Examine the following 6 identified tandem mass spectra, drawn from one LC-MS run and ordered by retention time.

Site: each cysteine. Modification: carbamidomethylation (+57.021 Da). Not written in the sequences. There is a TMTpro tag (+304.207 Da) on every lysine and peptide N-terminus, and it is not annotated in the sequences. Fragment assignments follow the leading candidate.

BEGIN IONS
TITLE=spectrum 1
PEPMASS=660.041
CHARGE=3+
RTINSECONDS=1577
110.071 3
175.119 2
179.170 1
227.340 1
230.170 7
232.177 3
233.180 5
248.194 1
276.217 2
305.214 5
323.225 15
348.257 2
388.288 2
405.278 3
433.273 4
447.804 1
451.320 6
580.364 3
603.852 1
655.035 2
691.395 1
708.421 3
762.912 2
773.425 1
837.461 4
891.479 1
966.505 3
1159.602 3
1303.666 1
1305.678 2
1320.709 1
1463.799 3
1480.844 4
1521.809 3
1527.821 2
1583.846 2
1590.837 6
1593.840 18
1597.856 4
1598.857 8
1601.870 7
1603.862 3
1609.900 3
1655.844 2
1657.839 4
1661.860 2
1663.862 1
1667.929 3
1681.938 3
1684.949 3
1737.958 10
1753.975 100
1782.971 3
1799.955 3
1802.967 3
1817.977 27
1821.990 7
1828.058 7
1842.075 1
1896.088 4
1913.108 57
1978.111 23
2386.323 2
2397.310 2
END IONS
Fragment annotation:
451.320 → y1
580.364 → y2
708.421 → y3
837.461 → y4
966.505 → y5
773.425 → y7++
433.273 → b1
691.395 → y3-NH3
1463.799 → b7-CH4SO
405.278 → a1
1978.111 → p
305.214 → whole tag
Top candidate: QM[+15.9949]KEEQEK
Probability correct: 90%
Could also be: none
Formula: C66[13C]21H147N15[15N]6O27S | Share of listed intensity explained: 14% | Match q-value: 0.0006 | Measured neutral mass: 1977.101 Da | Residues whose order the peaks leave open: M2-K3

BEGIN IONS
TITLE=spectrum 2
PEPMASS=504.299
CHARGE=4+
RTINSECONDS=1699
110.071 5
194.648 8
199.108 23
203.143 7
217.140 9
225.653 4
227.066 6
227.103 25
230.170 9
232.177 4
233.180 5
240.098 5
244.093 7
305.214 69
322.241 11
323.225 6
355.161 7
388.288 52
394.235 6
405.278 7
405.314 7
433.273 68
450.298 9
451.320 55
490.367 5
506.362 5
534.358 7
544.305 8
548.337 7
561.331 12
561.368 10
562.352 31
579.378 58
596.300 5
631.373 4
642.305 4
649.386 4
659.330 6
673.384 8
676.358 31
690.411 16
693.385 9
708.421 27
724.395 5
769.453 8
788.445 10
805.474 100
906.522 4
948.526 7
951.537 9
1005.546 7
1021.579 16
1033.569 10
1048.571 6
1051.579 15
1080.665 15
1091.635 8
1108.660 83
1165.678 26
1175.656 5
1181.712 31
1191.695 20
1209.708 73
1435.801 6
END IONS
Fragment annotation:
451.320 → y1
579.378 → y2
708.421 → y3
805.474 → y4
906.522 → y5
433.273 → b1
561.331 → b2
676.358 → b3
1108.660 → b4
1209.708 → b5
1435.801 → b7
561.368 → y2-H2O
562.352 → y2-NH3
690.411 → y3-H2O
788.445 → y4-NH3
394.235 → y4-H2O++
544.305 → b2-NH3
659.330 → b3-NH3
1091.635 → b4-NH3
1191.695 → b5-H2O
405.278 → a1
1080.665 → a4
1181.712 → a5
199.108 → int(TP)
227.103 → int(PE)
244.093 → int(QD)
355.161 → int(PEQ)
506.362 → int(KT-CO)
534.358 → int(KT)
548.337 → int(DK)
631.373 → int(DKT-H2O)
649.386 → int(DKT)
305.214 → whole tag
Top candidate: QQDKTPEQK
Probability correct: 99%
Could also be: none
Formula: C69[13C]21H151N17[15N]6O27 | Share of listed intensity explained: 74% | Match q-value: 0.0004 | Measured neutral mass: 2013.167 Da | Residues whose order the peaks leave open: none

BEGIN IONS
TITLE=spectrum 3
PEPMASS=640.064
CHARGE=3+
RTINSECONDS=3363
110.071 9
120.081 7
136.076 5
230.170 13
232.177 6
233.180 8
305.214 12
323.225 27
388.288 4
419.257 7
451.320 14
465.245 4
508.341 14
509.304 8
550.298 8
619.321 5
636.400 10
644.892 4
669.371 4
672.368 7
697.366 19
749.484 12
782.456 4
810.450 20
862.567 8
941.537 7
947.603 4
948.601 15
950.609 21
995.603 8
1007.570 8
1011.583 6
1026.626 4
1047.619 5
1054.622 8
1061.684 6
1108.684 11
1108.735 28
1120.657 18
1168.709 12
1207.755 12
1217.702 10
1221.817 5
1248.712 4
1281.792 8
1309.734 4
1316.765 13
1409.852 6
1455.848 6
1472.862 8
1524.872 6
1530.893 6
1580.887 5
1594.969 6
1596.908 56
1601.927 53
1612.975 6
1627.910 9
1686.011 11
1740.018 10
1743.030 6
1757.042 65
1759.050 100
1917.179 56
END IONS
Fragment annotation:
451.320 → y1
1108.735 → y4
1221.817 → y5
419.257 → b1
550.298 → b2
697.366 → b3
810.450 → b4
669.371 → a3
782.456 → a4
120.081 → immonium F
305.214 → whole tag
Top candidate: NMFLPQKK
Probability correct: 90%
Could also be: none
Formula: C70[13C]21H151N15[15N]6O20S | Share of listed intensity explained: 15% | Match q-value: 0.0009 | From protein: Cullin-5 (Cul5, Q9JJ31) | Position in protein: 744-751 | Measured neutral mass: 1917.170 Da | Residues whose order the peaks leave open: P5-K7

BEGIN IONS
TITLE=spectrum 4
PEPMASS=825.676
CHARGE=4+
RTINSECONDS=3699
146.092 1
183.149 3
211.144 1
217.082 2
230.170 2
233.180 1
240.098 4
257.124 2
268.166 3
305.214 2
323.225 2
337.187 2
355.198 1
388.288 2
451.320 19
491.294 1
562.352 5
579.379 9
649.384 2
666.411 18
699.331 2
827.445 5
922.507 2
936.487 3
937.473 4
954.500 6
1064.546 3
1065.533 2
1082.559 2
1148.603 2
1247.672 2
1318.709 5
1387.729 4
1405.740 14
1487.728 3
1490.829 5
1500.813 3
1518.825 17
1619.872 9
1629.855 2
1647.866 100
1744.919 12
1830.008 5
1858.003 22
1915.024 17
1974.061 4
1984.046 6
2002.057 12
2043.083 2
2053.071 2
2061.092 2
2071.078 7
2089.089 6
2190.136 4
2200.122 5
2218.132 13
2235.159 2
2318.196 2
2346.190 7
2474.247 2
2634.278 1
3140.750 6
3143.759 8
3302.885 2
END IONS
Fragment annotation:
451.320 → y1
579.379 → y2
666.411 → y3
954.500 → y5
1082.559 → y6
491.294 → b1
922.507 → b5
1148.603 → b7
1247.672 → b8
1318.709 → b9
1405.740 → b10
1518.825 → b11
1647.866 → b12
1744.919 → b13
1858.003 → b14
1915.024 → b15
2002.057 → b16
2089.089 → b17
2218.132 → b18
2346.190 → b19
2474.247 → b20
2634.278 → b21
562.352 → y2-NH3
649.384 → y3-NH3
936.487 → y5-H2O
937.473 → y5-NH3
1064.546 → y6-H2O
1065.533 → y6-NH3
1387.729 → b10-H2O
1500.813 → b11-H2O
1629.855 → b12-H2O
1984.046 → b16-H2O
2071.078 → b17-H2O
2200.122 → b18-H2O
1490.829 → a11
1619.872 → a12
1830.008 → a14
1974.061 → a16
2061.092 → a17
2190.136 → a18
2318.196 → a19
183.149 → int(PL-CO)
211.144 → int(PL)
217.082 → int(SE)
257.124 → int(QQ)
268.166 → int(PLG)
355.198 → int(PLGS)
305.214 → whole tag
Top candidate: WSSTRPEVASIEPLGSSEQQCSQK
Probability correct: 99%
Could also be: none
Formula: C128[13C]14H229N35[15N]4O48S | Share of listed intensity explained: 89% | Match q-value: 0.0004 | From protein: Nuclear pore membrane glycoprotein 210 (Nup210, P11654) | Position in protein: 56-79 | Measured neutral mass: 3298.675 Da | Residues whose order the peaks leave open: S2-R5, P6-E7

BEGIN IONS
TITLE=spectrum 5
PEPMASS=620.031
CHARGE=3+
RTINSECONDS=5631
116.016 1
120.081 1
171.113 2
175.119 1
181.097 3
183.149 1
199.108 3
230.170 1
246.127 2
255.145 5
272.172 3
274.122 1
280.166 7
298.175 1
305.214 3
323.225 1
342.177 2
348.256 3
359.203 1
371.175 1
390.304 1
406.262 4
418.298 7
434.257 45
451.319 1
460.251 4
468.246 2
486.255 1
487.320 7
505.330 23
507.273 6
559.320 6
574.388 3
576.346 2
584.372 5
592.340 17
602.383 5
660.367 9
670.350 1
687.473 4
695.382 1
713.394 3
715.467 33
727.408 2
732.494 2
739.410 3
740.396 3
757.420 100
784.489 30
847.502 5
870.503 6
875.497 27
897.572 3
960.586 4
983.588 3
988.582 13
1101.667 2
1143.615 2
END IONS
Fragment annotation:
175.119 → y1
272.172 → y2
359.203 → y3
460.251 → y4
559.320 → y5
280.166 → y5++
660.367 → y6
757.420 → y7
870.503 → y8
983.588 → y9
1143.615 → y10
418.298 → b1
505.330 → b2
602.383 → b3
715.467 → b4
875.497 → b5
988.582 → b6
1101.667 → b7
255.145 → y2-NH3
342.177 → y3-NH3
739.410 → y7-H2O
740.396 → y7-NH3
487.320 → b2-H2O
584.372 → b3-H2O
390.304 → a1
574.388 → a3
687.473 → a4
847.502 → a5
960.586 → a6
171.113 → int(PT-CO)
181.097 → int(PT-H2O)
199.108 → int(PT)
246.127 → int(LC-CO)
274.122 → int(LC)
298.175 → int(SPL)
371.175 → int(PLC)
486.255 → int(PTVTS)
305.214 → whole tag
Top candidate: LSPLCLIPTVTSPR
Probability correct: 99%
Could also be: none
Formula: C77[13C]7H145N19[15N]2O23S | Share of listed intensity explained: 71% | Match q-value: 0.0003 | From protein: PDIP1 (Kctd13, A6I9J0) | Position in protein: 144-157 | Measured neutral mass: 1857.071 Da | Residues whose order the peaks leave open: none

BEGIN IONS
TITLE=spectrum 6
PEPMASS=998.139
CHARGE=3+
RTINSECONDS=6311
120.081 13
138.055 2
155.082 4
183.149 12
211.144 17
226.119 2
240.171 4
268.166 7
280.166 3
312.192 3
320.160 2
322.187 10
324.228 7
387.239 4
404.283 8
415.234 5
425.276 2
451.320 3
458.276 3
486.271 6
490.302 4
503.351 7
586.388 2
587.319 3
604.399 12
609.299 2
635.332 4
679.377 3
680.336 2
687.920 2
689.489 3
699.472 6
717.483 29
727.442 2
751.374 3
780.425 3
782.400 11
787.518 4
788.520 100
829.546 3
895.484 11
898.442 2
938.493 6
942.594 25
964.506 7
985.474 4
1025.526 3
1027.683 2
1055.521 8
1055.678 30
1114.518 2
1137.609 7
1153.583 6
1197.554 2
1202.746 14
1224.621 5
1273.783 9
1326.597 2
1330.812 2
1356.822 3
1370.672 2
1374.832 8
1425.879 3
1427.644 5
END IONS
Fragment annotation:
322.187 → y2
609.299 → y5
680.336 → y6
751.374 → y7
898.442 → y8
985.474 → y9
1114.518 → y10
635.332 → b4
782.400 → b5
895.484 → b6
1055.521 → b7
1197.554 → y11-CH4SO
1326.597 → y12-CH4SO
1427.644 → y13-CH4SO
1370.672 → b10-H2O
120.081 → immonium F
Top candidate: SGEGFLCVFSITEM[+15.9949]ESFAATADFR
Probability correct: 90%
Could also be: none
Formula: C126[13C]7H199N29[15N]2O43S2 | Share of listed intensity explained: 17% | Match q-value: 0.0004 | From protein: Ras-related protein Ral-A (Rala, P63322) | Position in protein: 85-108 | Measured neutral mass: 2991.395 Da | Residues whose order the peaks leave open: S1-G4, V8-M14, T20-D22, F23-R24

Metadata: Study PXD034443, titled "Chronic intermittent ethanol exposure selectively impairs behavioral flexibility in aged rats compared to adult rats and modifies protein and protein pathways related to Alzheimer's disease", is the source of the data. The sample material stems from Rattus norvegicus. Recorded for this sample: material: hippocampus; time: aged (70 weeks old at start); tmt mix: ethanol gavage and water gavage rats; fraction: 2. Protease for the digest: trypsin. Acquisition was done on Q Exactive HF.